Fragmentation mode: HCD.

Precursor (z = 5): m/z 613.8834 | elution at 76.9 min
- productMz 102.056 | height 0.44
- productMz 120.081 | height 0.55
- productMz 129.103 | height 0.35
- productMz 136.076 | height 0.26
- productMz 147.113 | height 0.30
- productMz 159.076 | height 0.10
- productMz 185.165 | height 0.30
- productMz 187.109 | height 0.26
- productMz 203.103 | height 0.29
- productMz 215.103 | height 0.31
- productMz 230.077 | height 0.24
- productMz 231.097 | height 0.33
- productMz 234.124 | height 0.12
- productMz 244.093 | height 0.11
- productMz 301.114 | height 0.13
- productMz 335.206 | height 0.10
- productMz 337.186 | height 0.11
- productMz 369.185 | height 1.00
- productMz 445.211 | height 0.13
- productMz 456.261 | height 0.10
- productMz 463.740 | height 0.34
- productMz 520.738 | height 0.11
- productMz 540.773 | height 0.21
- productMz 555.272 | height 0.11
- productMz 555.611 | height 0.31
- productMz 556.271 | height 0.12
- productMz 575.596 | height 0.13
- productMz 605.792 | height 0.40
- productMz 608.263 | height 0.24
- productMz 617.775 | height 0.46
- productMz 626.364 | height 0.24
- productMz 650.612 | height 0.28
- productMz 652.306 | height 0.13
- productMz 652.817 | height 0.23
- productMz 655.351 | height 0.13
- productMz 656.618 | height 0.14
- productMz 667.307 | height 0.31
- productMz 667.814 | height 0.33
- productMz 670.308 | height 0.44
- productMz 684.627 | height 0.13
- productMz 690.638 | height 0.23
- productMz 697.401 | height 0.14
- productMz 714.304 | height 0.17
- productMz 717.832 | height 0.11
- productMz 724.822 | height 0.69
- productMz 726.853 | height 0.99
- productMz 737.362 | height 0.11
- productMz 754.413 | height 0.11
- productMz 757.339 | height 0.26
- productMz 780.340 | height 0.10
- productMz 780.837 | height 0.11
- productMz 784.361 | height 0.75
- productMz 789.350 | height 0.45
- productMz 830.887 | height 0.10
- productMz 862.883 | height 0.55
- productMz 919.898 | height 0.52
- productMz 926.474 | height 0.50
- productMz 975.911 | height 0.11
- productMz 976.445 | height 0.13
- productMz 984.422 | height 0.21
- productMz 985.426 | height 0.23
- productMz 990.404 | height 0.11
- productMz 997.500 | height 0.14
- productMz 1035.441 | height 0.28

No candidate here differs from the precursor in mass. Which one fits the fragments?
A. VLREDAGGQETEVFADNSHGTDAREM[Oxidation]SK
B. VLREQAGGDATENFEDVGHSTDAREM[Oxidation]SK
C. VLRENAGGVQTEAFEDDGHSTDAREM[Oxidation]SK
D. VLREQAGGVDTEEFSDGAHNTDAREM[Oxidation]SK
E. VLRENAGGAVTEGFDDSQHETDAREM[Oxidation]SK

B. Ion types: b and y; matched: 6 for A, 20 for B, 5 for C, 6 for D and 4 for E.

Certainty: 99%
Labelled peaks: 102.06 (imm. E); 120.08 (imm. F); 129.10 (y(1)-H2O); 147.11 (y(1)); 185.17 (a(2)); 187.11 (int DV-CO); 203.10 (int TE-CO); 215.10 (int DV); 230.08 (int GGD); 231.10 (int TE); 244.09 (int EN); 301.11 (int AGGD); 337.19 (y(6)-CH4SO++); 369.19 (y(6)++); 445.21 (y(12)+++); 463.74 (b(9)++); 520.74 (y(9)++); 540.77 (b(11)-H2O++); 575.60 (y(15)+++); 605.79 (b(12)-NH3++); 617.78 (y(11)++); 626.36 (b(5)); 656.62 (y(17)+++); 667.31 (y(12)++); 667.81 (y(12)++ iso1); 697.40 (b(6)); 724.82 (y(13)++); 737.36 (y(6)); 754.41 (b(7)); 780.34 (y(14)-H2O++); 780.84 (y(14)-NH3++); 789.35 (y(14)++); 830.89 (y(15)-CH4SO++); 862.88 (y(15)++); 919.90 (y(16)++); 926.47 (b(9)); 975.91 (y(17)-NH3++); 984.42 (y(17)++); 997.50 (b(10))